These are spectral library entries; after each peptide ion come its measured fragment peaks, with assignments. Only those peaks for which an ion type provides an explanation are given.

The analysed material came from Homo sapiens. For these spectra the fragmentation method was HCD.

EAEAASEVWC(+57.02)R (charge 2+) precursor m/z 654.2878
102.055 34 a1
143.082 6 internal AA
173.092 31 a2
175.119 18 y1
183.076 41 b2-H2O
201.087 62 b2
272.124 11 internal AEA
312.119 46 b3-H2O
318.122 6 y2-NH3
330.130 21 b3
335.150 17 y2
383.156 36 b4-H2O
401.165 6 b4
454.195 12 b5-H2O
504.202 7 y3-NH3
521.229 46 y3
620.298 36 y4
749.339 28 y5
836.371 100 y6
907.408 71 y7
978.448 54 y8
1107.479 21 y9
Estimated confidence: very high

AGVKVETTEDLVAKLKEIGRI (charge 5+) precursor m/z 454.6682
102.055 33 imm E
129.066 13 b2
129.102 100 internal GV-CO
157.097 8 internal GV
200.139 13 a3
201.124 14 internal VE-CO
203.102 15 internal TT
229.118 12 internal VE
231.098 8 internal ET
245.076 8 internal ED
345.224 16 y3
346.125 6 internal TED
384.261 6 internal GVKV
458.305 16 y4
478.817 21 y8++
514.335 67 y9++
563.868 67 y10++
584.342 9 b6
587.351 28 y5
620.411 30 y11++
667.374 7 b7-H2O
677.924 61 y12++
715.450 34 y6
742.447 24 y13++
792.974 10 y14++
828.531 26 y7
843.489 7 y15++
956.621 8 y8
1027.656 12 y9
1030.514 6 b10
Estimated confidence: very high

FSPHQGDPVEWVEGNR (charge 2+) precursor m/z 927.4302
110.071 12 imm H
207.124 7 internal PH-CO
235.120 56 internal PH
346.181 16 y3
363.174 8 internal PHQ
469.221 13 b4
475.229 13 y4
535.226 41 internal PHQGD
574.294 12 y5
760.366 17 y6
761.854 18 y13++
762.351 29 y13++ isotope
769.320 12 b7
810.373 79 y14++
918.421 12 precursor-H2O++
1085.538 100 y9
1257.584 47 y11
1385.642 14 y12
1386.636 16 y12 isotope
Estimated confidence: very high

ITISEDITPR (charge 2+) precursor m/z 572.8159
173.129 5 internal IS-CO
175.120 12 y1
187.145 56 a2
197.129 24 b2-H2O
201.124 7 internal IS
215.140 34 b2
255.147 11 y2-NH3
272.173 18 y2
310.214 10 b3-H2O
332.109 6 internal SED
373.221 14 y3
468.295 5 y4-H2O
486.306 45 y4
601.333 32 y5
730.377 28 y6
799.394 5 y7-H2O
817.409 100 y7
930.494 61 y8
1031.546 18 y9
Estimated confidence: very high

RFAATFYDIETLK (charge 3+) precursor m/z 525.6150
120.081 100 imm F
129.103 10 y1-H2O
130.087 6 y1-NH3
136.076 92 imm Y
147.113 14 y1
201.124 12 internal DI-CO
229.119 5 internal DI
260.198 11 y2
279.097 7 internal YD
344.184 6 internal IET
361.245 19 y3
375.214 7 b3
418.258 9 a4
446.252 24 b4
459.210 6 internal DIET
472.277 7 y4-H2O
490.289 22 y4
519.307 13 a5
529.289 43 b5-H2O
547.300 64 b5
603.374 32 y5
666.372 31 a6
676.357 6 b6-H2O
694.369 70 b6
718.401 71 y6
881.464 43 y7
972.462 11 b8
1028.536 5 y8
Estimated confidence: very high